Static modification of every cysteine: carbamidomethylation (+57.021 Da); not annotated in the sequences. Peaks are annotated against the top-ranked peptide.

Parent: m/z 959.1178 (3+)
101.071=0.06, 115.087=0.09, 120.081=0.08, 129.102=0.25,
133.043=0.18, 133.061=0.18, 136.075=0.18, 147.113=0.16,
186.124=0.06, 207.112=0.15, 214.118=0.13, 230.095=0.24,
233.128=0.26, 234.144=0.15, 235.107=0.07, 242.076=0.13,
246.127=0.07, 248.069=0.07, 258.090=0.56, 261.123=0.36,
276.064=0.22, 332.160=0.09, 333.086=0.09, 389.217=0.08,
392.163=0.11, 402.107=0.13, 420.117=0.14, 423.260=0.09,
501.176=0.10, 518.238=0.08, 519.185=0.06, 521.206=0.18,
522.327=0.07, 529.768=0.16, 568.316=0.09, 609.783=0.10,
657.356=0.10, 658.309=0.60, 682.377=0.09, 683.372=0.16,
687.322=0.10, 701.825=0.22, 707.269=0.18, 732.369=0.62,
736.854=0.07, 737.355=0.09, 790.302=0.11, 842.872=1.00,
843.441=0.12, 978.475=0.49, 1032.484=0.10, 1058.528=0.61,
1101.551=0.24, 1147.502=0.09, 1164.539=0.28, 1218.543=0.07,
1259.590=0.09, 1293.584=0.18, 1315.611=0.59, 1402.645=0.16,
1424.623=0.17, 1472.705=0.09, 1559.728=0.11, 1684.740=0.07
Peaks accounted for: 732.369 is y6+ | 1058.528 is y9+ | 658.309 is y11++ | 1315.611 is y11+ | 258.090 is internal-PC | 129.102 is y1-H2O+ | 230.095 is internal-PC-CO | 276.064 is b2+ | 701.825 is y12++ | 133.043 is immonium C(cam) | 147.113 is y1+ | 1402.645 is y12+ | 529.768 is y9++ | 234.144 is y2+ | 420.117 is b4+ | 402.107 is b4-H2O+ | 214.118 is internal-VN | 1559.728 is b15+ | 790.302 is b8+ | 501.176 is b5-H2O+ | 687.322 is b13++ | 609.783 is y10++ | 333.086 is b3+ | 737.355 is b14++ iso1 | 1472.705 is b14+ | 1259.590 is b12+ | 736.854 is b14++ | 248.069 is a2+ | 186.124 is internal-VN-CO | 101.071 is immonium Q | 519.185 is b5+
Call: DCGSVDGVIKEVNVSPCPTQPCQLSK with an M+1 precursor
Est. probability: 90%
Next best: none found
Calculated mass: 2873.3358 Da | Matched intensity: 53% | Bond coverage: 14 of 25 | Protein match: NPC intracellular cholesterol transporter 2 (NPC2, P61916) | Protein's organism: Homo sapiens | Measured neutral mass: 2874.332 Da (M+1 peak) | Residues the ladder does not order: D1-C2, D6-V8, I9-V12, P18-Q20, P21-L24

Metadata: The sample is from Homo sapiens. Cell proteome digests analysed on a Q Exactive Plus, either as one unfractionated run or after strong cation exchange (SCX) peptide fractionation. Experimental condition: method: strong cation exchange fractionation; extract: strong cation exchange peptide fraction; fraction: SCX fraction 3. Peptides were generated by digestion with trypsin. Frag. method: HCD.